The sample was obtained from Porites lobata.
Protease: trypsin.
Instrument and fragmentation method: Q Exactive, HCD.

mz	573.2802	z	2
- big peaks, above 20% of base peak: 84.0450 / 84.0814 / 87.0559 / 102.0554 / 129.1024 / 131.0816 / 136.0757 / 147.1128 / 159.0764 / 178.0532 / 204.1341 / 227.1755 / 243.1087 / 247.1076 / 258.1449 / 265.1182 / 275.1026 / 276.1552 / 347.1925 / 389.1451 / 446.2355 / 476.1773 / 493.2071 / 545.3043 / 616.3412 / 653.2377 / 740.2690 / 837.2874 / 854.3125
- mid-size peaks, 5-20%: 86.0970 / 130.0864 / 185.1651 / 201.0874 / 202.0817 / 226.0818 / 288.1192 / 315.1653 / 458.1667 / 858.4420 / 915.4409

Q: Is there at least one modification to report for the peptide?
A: No, none to report.

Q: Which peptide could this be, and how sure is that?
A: {"SAENQAVNQGK": 0.99}

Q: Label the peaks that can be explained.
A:
84.0450  immonium E-H2O
84.0814  immonium K-NH3
87.0559  immonium N
102.0554  immonium E
129.1024  y1-H2O
130.0864  y1-NH3
131.0816  a2
147.1128  y1
159.0764  b2
204.1341  y2
288.1192  b3
315.1653  y3-NH3
446.2355  y4
545.3043  y5
616.3412  y6
858.4420  y8

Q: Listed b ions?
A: b2 and b3.